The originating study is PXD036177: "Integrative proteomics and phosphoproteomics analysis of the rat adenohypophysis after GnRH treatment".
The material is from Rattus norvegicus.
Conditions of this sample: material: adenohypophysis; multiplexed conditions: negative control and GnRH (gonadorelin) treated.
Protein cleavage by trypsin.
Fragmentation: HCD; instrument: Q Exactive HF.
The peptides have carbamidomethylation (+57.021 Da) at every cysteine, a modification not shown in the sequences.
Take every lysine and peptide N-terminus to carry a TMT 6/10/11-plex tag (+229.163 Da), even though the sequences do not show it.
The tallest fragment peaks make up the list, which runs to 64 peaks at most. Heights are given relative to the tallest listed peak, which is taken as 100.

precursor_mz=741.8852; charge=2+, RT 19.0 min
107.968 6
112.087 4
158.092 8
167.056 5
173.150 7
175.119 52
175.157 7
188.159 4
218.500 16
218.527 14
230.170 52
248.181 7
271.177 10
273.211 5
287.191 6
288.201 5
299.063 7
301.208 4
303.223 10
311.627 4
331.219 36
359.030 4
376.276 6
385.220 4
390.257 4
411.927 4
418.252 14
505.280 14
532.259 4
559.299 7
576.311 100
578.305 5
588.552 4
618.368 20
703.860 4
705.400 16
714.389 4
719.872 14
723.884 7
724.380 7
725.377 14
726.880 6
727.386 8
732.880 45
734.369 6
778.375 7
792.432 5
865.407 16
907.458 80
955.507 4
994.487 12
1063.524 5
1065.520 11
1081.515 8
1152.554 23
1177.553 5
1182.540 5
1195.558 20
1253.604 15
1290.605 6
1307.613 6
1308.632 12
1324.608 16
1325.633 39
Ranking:
#1 TSSLSSDSSNLR, almost certain, 99%
Modifications: only the fixed ones | Elemental formula: C56[13C]4H104N17[15N]O25 | Calculated monoisotopic mass: 1481.7525 Da | Bonds covered: 11 of 11 | Neutral mass: 1481.756 Da
Peaks accounted for:
mz,ion
112.087,immonium R-17
158.092,y1-17
175.119,y1
230.170,cleaved tag
271.177,y2-17
288.201,y2
303.223,a1
331.219,b1
385.220,y3-17
390.257,a2
418.252,b2
505.280,b3
576.311,y5
618.368,b4
705.400,b5
732.880,prec-18^2
778.375,y7
792.432,b6
865.407,y8
907.458,b7
994.487,b8
1063.524,b9-18
1065.520,y10
1081.515,b9
1152.554,y11
1177.553,b10-18
1195.558,b10